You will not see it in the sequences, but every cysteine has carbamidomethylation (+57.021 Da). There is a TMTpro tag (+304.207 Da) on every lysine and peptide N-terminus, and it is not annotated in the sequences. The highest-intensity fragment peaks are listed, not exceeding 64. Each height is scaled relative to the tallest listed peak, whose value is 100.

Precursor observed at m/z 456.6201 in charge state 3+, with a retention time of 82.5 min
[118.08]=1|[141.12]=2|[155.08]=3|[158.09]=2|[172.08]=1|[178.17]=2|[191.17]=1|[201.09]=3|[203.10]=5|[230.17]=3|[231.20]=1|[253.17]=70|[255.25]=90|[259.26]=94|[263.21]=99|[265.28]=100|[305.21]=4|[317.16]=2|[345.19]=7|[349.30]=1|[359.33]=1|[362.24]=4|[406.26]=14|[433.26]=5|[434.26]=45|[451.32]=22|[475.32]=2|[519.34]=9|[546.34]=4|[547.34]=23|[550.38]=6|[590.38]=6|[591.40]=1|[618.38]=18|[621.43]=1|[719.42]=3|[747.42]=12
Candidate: EIAEAVK, 0.60; alternatively ELAEAVK, 0.35
Mass alone cannot separate the I and L versions.
Peak annotations (best match):
[118.08]=1 (unknown)|[141.12]=2 (unknown)|[155.08]=3 (unknown)|[158.09]=2 (unknown)|[172.08]=1 (unknown)|[178.17]=2 (unknown)|[191.17]=1 (unknown)|[201.09]=3 (unknown)|[203.10]=5 (unknown)|[230.17]=3 (unknown)|[231.20]=1 (unknown)|[253.17]=70 (unknown)|[255.25]=90 (unknown)|[259.26]=94 (unknown)|[263.21]=99 (unknown)|[265.28]=100 (unknown)|[305.21]=4 (tag ion)|[317.16]=2 (unknown)|[345.19]=7 (unknown)|[349.30]=1 (unknown)|[359.33]=1 (unknown)|[362.24]=4 (unknown)|[406.26]=14 (a1)|[433.26]=5 (unknown)|[434.26]=45 (b1)|[451.32]=22 (y1)|[475.32]=2 (unknown)|[519.34]=9 (a2)|[546.34]=4 (unknown)|[547.34]=23 (b2)|[550.38]=6 (unknown)|[590.38]=6 (a3)|[591.40]=1 (unknown)|[618.38]=18 (b3)|[621.43]=1 (y3)|[719.42]=3 (a4)|[747.42]=12 (b4)

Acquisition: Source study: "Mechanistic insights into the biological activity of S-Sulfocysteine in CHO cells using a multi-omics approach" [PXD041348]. The sample was obtained from Cricetulus griseus. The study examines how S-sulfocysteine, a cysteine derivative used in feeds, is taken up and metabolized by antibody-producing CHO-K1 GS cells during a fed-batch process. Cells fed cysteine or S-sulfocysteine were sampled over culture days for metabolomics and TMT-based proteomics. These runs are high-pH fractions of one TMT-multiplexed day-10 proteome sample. Sample conditions: run type: fraction series; strain: CHO-K1 GS; material: cells; extract: tryptic peptides, high pH reversed-phase fraction; fraction: fraction 2. Digestion of the proteins employed trypsin. Data were collected on timsTOF Pro.